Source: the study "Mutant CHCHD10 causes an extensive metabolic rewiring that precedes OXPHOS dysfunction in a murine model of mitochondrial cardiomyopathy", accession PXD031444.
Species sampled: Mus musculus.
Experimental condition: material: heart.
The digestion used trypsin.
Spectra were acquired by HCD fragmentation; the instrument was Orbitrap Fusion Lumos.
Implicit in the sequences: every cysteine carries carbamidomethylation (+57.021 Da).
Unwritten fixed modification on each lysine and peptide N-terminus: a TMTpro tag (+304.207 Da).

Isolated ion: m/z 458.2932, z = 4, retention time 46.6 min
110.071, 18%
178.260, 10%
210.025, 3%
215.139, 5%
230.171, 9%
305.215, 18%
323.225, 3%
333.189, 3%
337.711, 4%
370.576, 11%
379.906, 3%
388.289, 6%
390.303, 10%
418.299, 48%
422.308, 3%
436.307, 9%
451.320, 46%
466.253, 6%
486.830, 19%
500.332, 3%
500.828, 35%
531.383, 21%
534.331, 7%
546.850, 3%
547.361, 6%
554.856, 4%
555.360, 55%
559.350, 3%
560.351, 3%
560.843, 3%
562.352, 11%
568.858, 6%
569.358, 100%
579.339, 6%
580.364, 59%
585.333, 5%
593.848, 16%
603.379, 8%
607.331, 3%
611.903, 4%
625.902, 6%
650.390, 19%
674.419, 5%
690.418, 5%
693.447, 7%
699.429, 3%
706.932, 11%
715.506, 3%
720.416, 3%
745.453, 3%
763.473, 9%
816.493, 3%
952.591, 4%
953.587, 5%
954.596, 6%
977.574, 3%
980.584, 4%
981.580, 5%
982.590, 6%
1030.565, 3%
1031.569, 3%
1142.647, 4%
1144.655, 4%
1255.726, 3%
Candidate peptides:
- LIIAREHIEK	0.99
PTMs: only the fixed ones; Chemical formula: C71[13C]14H146N18[15N]4O21; Calculated monoisotopic mass: 1829.1384 Da; Precursor error: +2.9 ppm; Matched intensity: 63%; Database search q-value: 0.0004
Fragment matches: b7++ (569.36) | y2 (580.36) | b1 (418.30) | y1 (451.32) | b6++ (500.83) | b2 (531.38) | y8++ (650.39) | immonium H (110.07) | intact tag (305.22) | y7++ (593.85) | y9++ (706.93) | y2-H2O (562.35) | a1 (390.30) | b5++ (436.31) | y3 (693.45) | b8++ (625.90) | y7-NH3++ (585.33) | b9++ (690.42) | b7+++ (379.91) | b7-NH3++ (560.84) | b7-H2O++ (560.35) | b4 (715.51)